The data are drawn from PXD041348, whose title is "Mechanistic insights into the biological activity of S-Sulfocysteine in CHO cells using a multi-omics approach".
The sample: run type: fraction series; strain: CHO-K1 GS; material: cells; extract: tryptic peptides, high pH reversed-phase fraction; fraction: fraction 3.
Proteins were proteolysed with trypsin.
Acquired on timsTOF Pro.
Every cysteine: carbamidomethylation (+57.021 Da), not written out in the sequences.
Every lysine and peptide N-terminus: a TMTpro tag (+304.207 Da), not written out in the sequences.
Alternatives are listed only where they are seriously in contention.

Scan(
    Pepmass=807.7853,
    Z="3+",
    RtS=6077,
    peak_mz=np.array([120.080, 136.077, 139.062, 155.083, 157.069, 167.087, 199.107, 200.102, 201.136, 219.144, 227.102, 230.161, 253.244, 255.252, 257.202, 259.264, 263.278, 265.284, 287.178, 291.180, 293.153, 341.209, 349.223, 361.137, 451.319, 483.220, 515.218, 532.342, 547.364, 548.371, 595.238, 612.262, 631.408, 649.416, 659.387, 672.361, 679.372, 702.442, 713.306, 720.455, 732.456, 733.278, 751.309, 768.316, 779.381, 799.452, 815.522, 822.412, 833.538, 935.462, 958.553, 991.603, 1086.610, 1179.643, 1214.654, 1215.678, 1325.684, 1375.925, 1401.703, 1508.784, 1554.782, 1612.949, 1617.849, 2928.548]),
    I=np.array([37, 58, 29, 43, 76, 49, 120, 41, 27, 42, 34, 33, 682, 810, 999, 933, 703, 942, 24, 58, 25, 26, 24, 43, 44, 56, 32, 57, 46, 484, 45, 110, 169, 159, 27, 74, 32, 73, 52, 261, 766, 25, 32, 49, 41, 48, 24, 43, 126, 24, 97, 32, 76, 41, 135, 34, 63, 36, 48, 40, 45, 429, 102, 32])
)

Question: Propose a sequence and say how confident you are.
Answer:
1) LNVTPEQQESSAIATPK - 0.99

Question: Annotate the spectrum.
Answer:
451.319	y1
483.220	PEQQ internal
532.342	b2
548.371	y2
612.262	PEQQE internal
631.408	b3
649.416	y3
702.442	y4-H2O
720.455	y4
732.456	b4
815.522	y5-H2O
833.538	y5
958.553	b6
991.603	y7
1086.610	b7